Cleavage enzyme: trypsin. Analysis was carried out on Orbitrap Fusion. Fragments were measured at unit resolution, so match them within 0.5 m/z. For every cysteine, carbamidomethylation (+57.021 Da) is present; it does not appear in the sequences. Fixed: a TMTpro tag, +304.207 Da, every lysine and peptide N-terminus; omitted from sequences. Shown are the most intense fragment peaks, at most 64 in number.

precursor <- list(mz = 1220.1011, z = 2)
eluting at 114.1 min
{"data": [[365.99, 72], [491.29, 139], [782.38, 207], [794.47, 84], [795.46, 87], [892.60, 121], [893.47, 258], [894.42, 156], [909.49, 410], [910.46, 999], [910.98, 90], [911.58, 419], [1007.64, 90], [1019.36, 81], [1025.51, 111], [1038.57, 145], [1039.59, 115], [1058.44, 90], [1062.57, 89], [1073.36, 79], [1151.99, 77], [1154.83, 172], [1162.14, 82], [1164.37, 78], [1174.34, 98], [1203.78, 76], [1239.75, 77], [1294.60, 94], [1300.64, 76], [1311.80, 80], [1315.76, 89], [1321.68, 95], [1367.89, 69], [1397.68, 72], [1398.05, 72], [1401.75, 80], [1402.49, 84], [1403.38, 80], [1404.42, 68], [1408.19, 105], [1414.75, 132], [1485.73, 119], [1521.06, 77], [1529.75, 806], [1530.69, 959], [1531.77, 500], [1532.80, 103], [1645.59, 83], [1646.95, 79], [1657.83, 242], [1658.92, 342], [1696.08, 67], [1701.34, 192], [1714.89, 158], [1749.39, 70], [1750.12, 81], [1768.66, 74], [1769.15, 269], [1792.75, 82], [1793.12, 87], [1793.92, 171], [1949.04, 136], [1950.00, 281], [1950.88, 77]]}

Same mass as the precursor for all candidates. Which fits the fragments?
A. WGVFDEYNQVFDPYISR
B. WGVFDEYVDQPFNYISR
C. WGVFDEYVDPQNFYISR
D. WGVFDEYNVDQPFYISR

The answer is D. Per candidate, the matched b and y ions number 10 for A, 10 for B, 10 for C and 16 for D.

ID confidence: 0.99
Interpreted peaks: 491.29 = b1 | 782.38 = y6 | 794.47 = b4 | 893.47 = y7-NH3 | 894.42 = y7-NH3 M+1 | 909.49 = b5 | 910.46 = y7 | 1025.51 = y8 | 1038.57 = b6 | 1039.59 = b6 M+1 | 1315.76 = b8 | 1397.68 = b9-NH3 | 1401.75 = y11 | 1414.75 = b9 | 1529.75 = b10 | 1530.69 = y12 | 1531.77 = y12 M+1 | 1657.83 = b11 | 1792.75 = y14 | 1949.04 = y16